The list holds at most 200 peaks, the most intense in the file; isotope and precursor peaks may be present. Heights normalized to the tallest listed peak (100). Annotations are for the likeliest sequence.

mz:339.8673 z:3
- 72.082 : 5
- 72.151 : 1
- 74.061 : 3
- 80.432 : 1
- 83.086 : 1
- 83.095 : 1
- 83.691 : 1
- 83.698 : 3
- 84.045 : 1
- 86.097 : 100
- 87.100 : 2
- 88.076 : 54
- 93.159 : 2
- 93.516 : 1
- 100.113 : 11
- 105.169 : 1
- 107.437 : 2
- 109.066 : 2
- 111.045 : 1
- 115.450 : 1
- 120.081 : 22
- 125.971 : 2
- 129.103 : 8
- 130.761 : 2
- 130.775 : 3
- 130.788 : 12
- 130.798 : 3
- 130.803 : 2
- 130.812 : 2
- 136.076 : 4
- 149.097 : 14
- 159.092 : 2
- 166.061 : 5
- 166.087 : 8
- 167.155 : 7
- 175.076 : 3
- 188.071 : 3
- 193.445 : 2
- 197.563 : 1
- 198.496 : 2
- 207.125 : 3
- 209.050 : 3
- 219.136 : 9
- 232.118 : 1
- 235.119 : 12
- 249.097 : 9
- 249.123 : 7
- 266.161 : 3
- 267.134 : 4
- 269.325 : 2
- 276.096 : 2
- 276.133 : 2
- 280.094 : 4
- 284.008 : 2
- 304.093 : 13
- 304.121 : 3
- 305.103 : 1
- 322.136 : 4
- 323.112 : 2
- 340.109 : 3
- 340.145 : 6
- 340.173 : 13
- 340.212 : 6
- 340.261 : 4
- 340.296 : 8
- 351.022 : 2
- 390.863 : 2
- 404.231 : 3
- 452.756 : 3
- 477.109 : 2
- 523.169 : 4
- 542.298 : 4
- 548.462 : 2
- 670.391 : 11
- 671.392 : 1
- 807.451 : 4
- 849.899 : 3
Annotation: 74.061 is T immonium | 86.097 is L/I immonium | 87.100 is L/I immonium 13C | 120.081 is F immonium | 166.087 is y1 | 249.123 is y2-18 | 267.134 is y2 | 404.231 is y6(2+) | 452.756 is y7(2+) | 542.298 is y4 | 670.391 is y5 | 671.392 is y5 13C | 807.451 is y6
Proposed peptide: IPHKKFTF (prob. 0.99)
Mods: none
Chemical formula: C51H76N12O10
Precursor error: -0.7 ppm
Matched intensity: 37%
Measured neutral mass: 1016.580 Da
Stretches of unproven order: K5-F6

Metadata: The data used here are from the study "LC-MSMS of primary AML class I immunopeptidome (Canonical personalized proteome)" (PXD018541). Sample organism: Homo sapiens. Sample details: material: leukemic blasts; clinical group: acute myeloid leukemia; extract: MHC class I peptides. A protease was not used on the sample before the peptides were measured. The experiment used Q Exactive HF as its mass spectrometer.